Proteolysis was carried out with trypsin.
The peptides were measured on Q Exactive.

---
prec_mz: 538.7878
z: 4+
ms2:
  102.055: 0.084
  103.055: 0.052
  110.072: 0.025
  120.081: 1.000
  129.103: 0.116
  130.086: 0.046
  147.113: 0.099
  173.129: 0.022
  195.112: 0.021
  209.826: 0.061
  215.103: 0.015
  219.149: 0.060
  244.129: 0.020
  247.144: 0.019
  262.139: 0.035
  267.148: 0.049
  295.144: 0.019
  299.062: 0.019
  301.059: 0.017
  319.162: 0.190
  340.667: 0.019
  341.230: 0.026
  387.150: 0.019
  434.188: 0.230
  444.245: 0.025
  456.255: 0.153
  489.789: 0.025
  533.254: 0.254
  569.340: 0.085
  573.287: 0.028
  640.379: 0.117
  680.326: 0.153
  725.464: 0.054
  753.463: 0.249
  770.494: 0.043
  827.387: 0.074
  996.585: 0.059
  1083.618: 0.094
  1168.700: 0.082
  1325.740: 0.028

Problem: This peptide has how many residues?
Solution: Its length is 19 residues.

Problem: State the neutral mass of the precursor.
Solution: Evaluating 4 × (m/z − 1.00728) gives 2151.122 Da.

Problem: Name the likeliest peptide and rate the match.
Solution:
#1 RALDIAIKDSIEFFVDGDK (0.99)

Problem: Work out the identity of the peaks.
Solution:
imm F	120.081
y_5	533.254
b_7	753.463
y_4	434.188
y_3	319.162
b_4	456.255
y_6	680.326
b_6	640.379
y_1-18	129.103
y_1	147.113
b_10	1083.618
b_5	569.340
imm E	102.055
y_7	827.387
int. FV-28	219.149
b_9	996.585
a_7	725.464
int. FF-28	267.148
y_1-17	130.086
y_2	262.139
b_12	1325.740
b_3	341.230
int. IKDS	444.245
b_9-18(2+)	489.789
y_2-18	244.129
int. FF	295.144
int. VDGD	387.150
y_6(2+)	340.667
int. FV	247.144
int. VD	215.103

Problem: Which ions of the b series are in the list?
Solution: b3, b4, b5, b6, b7, b9, b10 and b12.

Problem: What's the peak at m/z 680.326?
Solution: What appears at m/z 680.326 is y_6, namely the last 6 residues (FVDGDK), charge 1+.

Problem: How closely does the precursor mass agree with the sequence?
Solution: The expected m/z is 538.7876, making the error +0.4 ppm.